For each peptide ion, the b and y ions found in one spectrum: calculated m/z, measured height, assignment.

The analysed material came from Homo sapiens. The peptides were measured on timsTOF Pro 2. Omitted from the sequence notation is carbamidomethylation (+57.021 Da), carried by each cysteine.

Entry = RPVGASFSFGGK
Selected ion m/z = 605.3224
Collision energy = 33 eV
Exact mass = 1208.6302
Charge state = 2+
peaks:
  261.16 / 0.49 [y3]
  353.23 / 0.23 [b3]
  408.22 / 0.35 [y4]
  481.29 / 0.11 [b5]
  495.26 / 0.23 [y5]
  568.32 / 0.58 [b6]
  642.32 / 0.21 [y6]
  715.39 / 0.67 [b7]
  729.36 / 0.11 [y7]
  800.39 / 0.28 [y8]
  802.42 / 1.00 [b8]
  857.42 / 0.54 [y9]
  949.49 / 0.55 [b9]
  1006.51 / 0.47 [b10]
  1053.54 / 0.09 [y11]
  1063.53 / 0.48 [b11]
$$$$

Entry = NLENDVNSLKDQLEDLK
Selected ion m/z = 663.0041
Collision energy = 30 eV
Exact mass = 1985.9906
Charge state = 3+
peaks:
  228.13 / 0.80 [b2]
  357.18 / 0.34 [b3]
  375.22 / 0.69 [y3]
  494.77 / 0.54 [y8 2+]
  504.27 / 0.57 [y4]
  586.25 / 0.32 [b5]
  617.35 / 0.15 [y5]
  651.85 / 1.00 [y11 2+]
  745.41 / 0.53 [y6]
  758.90 / 0.84 [y13 2+]
  815.92 / 0.57 [y14 2+]
  860.44 / 0.89 [y7]
  880.44 / 0.32 [y15 2+]
  936.98 / 0.58 [y16 2+]
  988.53 / 0.14 [y8]
$$$$

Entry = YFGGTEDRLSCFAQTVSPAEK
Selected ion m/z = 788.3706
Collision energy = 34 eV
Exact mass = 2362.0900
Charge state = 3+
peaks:
  276.16 / 0.05 [y2]
  311.14 / 0.23 [b2]
  347.19 / 0.32 [y3]
  368.16 / 0.18 [b3]
  425.18 / 0.10 [b4]
  430.23 / 0.30 [y8 2+]
  444.25 / 0.48 [y4]
  463.70 / 0.11 [b8 2+]
  465.75 / 0.27 [y9 2+]
  520.25 / 0.05 [b9 2+]
  526.23 / 0.21 [b5]
  531.28 / 0.25 [y5]
  539.28 / 0.14 [y10 2+]
  563.76 / 0.23 [b10 2+]
  630.35 / 0.66 [y6]
  643.78 / 0.17 [b11 2+]
  717.31 / 0.10 [b12 2+]
  731.39 / 0.39 [y7]
  752.83 / 0.10 [b13 2+]
  797.41 / 0.11 [y14 2+]
  816.86 / 0.11 [b14 2+]
  854.92 / 0.11 [y15 2+]
  859.45 / 0.29 [y8]
  867.38 / 0.12 [b15 2+]
  919.44 / 0.39 [y16 2+]
  926.40 / 0.10 [b8]
  930.49 / 0.14 [y9]
  969.96 / 0.28 [y17 2+]
  998.48 / 0.25 [y18 2+]
  1026.99 / 1.00 [y19 2+]
  1039.48 / 0.29 [b9]
  1077.56 / 0.10 [y10]
  1100.52 / 0.16 [y20 2+]
  1109.00 / 0.31 [b20 2+]
  1286.55 / 0.11 [b11]
  1433.62 / 0.09 [b12]
  1437.70 / 0.10 [y13]
  1504.65 / 0.07 [b13]
$$$$

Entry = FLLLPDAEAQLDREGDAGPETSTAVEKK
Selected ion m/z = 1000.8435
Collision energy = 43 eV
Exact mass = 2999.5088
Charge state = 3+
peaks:
  261.16 / 0.46 [b2]
  374.24 / 0.93 [b3]
  487.33 / 0.50 [b4]
  545.29 / 0.30 [y10 2+]
  584.38 / 0.98 [b5]
  609.32 / 0.35 [y12 2+]
  675.40 / 0.10 [y6]
  699.41 / 1.00 [b6]
  762.44 / 0.40 [y7]
  1016.00 / 0.10 [y19 2+]
  1089.58 / 0.26 [y10]
  1116.04 / 0.25 [y21 2+]
  1146.60 / 0.34 [y11]
  1151.56 / 0.09 [y22 2+]
  1249.61 / 0.19 [b24 2+]
  1257.60 / 0.75 [y24 2+]
  1314.14 / 0.48 [y25 2+]
  1370.69 / 0.56 [y26 2+]
  1674.83 / 0.19 [y16]
$$$$

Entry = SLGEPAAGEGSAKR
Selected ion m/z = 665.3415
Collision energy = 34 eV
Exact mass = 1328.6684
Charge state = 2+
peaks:
  258.14 / 0.33 [b3]
  387.19 / 0.79 [b4]
  518.30 / 0.80 [y5]
  626.31 / 0.44 [b7]
  647.35 / 0.17 [y6]
  704.37 / 0.67 [y7]
  775.41 / 0.42 [y8]
  846.44 / 0.21 [y9]
  943.50 / 1.00 [y10]
  1129.56 / 0.22 [y12]
$$$$

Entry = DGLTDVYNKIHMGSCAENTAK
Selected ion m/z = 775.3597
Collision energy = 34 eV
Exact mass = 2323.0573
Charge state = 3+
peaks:
  286.14 / 0.11 [b3]
  319.20 / 0.72 [y3]
  387.19 / 0.27 [b4]
  433.24 / 0.59 [y4]
  502.21 / 0.53 [b5]
  534.73 / 0.62 [y10 2+]
  601.28 / 0.25 [b6]
  603.26 / 0.45 [y11 2+]
  628.82 / 0.56 [b11 2+]
  633.32 / 0.10 [y6]
  659.80 / 0.51 [y12 2+]
  723.85 / 0.27 [y13 2+]
  764.35 / 0.69 [b7]
  780.87 / 0.28 [y14 2+]
  793.35 / 0.12 [y7]
  862.40 / 0.71 [y15 2+]
  881.90 / 0.45 [b16 2+]
  911.93 / 0.52 [y16 2+]
  937.40 / 0.11 [y9]
  969.45 / 0.47 [y17 2+]
  1003.44 / 1.00 [b18 2+]
  1006.48 / 0.12 [b9]
  1019.97 / 0.27 [y18 2+]
  1068.44 / 0.24 [y10]
  1119.57 / 0.33 [b10]
  1205.50 / 0.47 [y11]
  1256.63 / 0.11 [b11]
$$$$

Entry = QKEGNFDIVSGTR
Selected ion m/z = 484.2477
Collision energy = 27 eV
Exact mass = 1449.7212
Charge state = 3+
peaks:
  279.14 / 0.23 [b5 2+]
  333.19 / 0.79 [y3]
  420.22 / 1.00 [y4]
  519.29 / 1.00 [y5]
  632.37 / 0.60 [y6]
  747.40 / 0.21 [y7]
  819.36 / 0.54 [b7]
$$$$

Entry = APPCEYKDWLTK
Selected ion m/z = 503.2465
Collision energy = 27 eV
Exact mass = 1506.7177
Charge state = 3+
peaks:
  361.24 / 0.85 [y3]
  477.26 / 1.00 [y7 2+]
  547.32 / 0.79 [y4]
  621.79 / 0.87 [y9 2+]
  662.35 / 0.65 [y5]
  670.32 / 0.65 [y10 2+]
  718.85 / 0.62 [y11 2+]
  790.45 / 0.85 [y6]
  953.51 / 0.77 [y7]
  1082.55 / 0.41 [y8]
  1242.58 / 0.53 [y9]
$$$$

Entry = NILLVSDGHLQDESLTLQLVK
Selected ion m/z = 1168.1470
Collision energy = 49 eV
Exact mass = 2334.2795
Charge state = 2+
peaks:
  341.22 / 0.46 [b3]
  359.27 / 0.63 [y3]
  454.30 / 0.80 [b4]
  487.32 / 0.13 [y4]
  600.41 / 0.26 [y5]
  701.46 / 1.00 [y6]
  901.57 / 0.17 [y8]
  1062.59 / 0.30 [b10]
  1305.68 / 0.16 [b12]
$$$$

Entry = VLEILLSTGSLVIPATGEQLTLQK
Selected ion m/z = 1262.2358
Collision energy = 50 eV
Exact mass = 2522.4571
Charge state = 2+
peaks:
  489.30 / 0.43 [y4]
  568.37 / 0.82 [b5]
  602.39 / 0.18 [y5]
  916.51 / 0.54 [y8]
  1126.67 / 0.20 [b11]
  1185.65 / 1.00 [y11]
  1225.74 / 0.61 [b12]
  1298.73 / 0.91 [y12]
  1397.80 / 0.21 [y13]
$$$$

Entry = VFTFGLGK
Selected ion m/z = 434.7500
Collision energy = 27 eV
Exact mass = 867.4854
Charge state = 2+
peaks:
  247.14 / 0.56 [b2]
  317.22 / 0.61 [y3]
  348.19 / 0.26 [b3]
  374.24 / 0.84 [y4]
  521.31 / 0.95 [y5]
  622.36 / 1.00 [y6]
  769.42 / 0.16 [y7]
$$$$

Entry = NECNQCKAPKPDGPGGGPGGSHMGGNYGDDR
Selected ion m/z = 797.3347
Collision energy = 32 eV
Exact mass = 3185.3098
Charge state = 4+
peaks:
  290.15 / 0.39 [y2]
  462.19 / 0.47 [y4]
  503.20 / 0.54 [b8 2+]
  615.77 / 0.28 [b10 2+]
  625.26 / 0.09 [y5]
  721.81 / 0.20 [b12 2+]
  738.80 / 0.18 [y15 2+]
  798.85 / 1.00 [b14 2+]
  844.35 / 0.49 [y18 2+]
  853.34 / 0.35 [y8]
  934.35 / 0.10 [b7]
  978.90 / 0.53 [y21 2+]
  984.38 / 0.22 [y9]
  1005.39 / 0.42 [b8]
  1322.52 / 0.18 [y13]
  1335.08 / 0.23 [y27 2+]
$$$$